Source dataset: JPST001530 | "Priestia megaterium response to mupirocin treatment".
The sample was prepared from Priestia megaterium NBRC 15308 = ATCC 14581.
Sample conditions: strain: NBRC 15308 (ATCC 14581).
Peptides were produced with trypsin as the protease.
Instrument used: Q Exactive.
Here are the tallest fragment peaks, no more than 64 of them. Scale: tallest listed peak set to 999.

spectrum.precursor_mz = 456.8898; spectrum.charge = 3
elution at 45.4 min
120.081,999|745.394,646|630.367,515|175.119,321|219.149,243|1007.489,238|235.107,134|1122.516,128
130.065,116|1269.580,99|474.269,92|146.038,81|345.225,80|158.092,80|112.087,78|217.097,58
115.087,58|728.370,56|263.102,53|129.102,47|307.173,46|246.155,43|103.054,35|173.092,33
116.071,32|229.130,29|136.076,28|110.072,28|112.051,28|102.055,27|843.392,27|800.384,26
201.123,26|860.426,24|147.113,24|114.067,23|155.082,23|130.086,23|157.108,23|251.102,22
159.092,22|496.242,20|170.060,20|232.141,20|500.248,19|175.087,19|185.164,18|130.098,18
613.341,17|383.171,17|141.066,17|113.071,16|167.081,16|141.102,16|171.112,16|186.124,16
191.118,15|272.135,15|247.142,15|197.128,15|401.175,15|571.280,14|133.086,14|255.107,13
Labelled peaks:
* 175.119 = y1 +R
* 246.155 = y2 +A
* 345.225 = y3 +V
* 474.269 = y4 +E
* 630.367 = y5 +R
* 745.394 = y6 +D
* 860.426 = y7 +D
* 1007.489 = y8 +F
* 1122.516 = y9 +D
* 1269.580 = y10 +F
* 247.142 = b2 +VF
* 157.108 = y1-H2O
* 158.092 = y1-NH3
* 613.341 = y5-NH3
* 307.173 = y5-NH3^2+
* 728.370 = y6-NH3
* 843.392 = y7-NH3
* 229.130 = b2-H2O
* 219.149 = a2
* 171.112 = int. VA
* 235.107 = int. FD-CO
* 263.102 = int. FD
* 272.135 = int. DR
* 401.175 = int. DRE
* 500.248 = int. DREV
* 102.055 = immonium E
* 112.087 = immonium R-NH3
* 120.081 = immonium F
Putative peptide: VFDFDDREVAR 99%
Monoisotopic mass: 1367.6470 Da | Precursor error: +0.4 ppm | Intensity explained: 80% | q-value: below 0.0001 | Protein: UDP-N-acetylmuramoyl-L-alanyl-D-glutamate--2,6-diaminopimelate ligase (murE, A0A0B6AKG6) | Residues: 470-480 | Neutral mass: 1367.648 Da | Stretches of unproven order: none